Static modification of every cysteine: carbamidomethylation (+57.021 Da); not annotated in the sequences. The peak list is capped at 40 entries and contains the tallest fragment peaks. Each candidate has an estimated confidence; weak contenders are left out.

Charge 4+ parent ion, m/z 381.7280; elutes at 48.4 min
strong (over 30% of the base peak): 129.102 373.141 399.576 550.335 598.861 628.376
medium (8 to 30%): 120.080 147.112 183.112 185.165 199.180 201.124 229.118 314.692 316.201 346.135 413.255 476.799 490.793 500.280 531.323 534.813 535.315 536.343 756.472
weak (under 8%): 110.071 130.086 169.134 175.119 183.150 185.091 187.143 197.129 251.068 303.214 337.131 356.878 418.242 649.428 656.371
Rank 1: VLDPFT(-h2o)IKPLDRK [fairly confident, 90%]
Modifications: dehydration on T6 | Monoisotopic mass: 1522.8871 Da | Precursor mass error: -2.8 ppm | Explained intensity: 63% | Bond coverage: 10 of 12 | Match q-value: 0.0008
Peak labels: Imm-F = 120.080, y1-H2O = 129.102, y1-NH3 = 130.086, y1 = 147.112, int T(-h2o)I-CO = 169.134, a2 = 185.165, int T(-h2o)I = 197.129, int LD-CO = 201.124, int LD = 229.118, y2 = 303.214, y5++ = 314.692, y10+++ = 399.576, y3 = 418.242, y8++ = 476.799, y4 = 531.323, y9++ = 550.335, y10++ = 598.861, y5 = 628.376, y11++ = 656.371, y6 = 756.472

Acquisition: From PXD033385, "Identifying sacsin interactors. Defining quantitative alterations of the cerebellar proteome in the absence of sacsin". The study's record names Homo sapiens and Mus musculus. Experimental condition: strain: C57BL/6; material: cerebellum; genotype: wild type; extract: whole tissue lysate (8 M urea); method: Orbitrap Exploris 480. Cleaved with trypsin. Fragmentation method: HCD.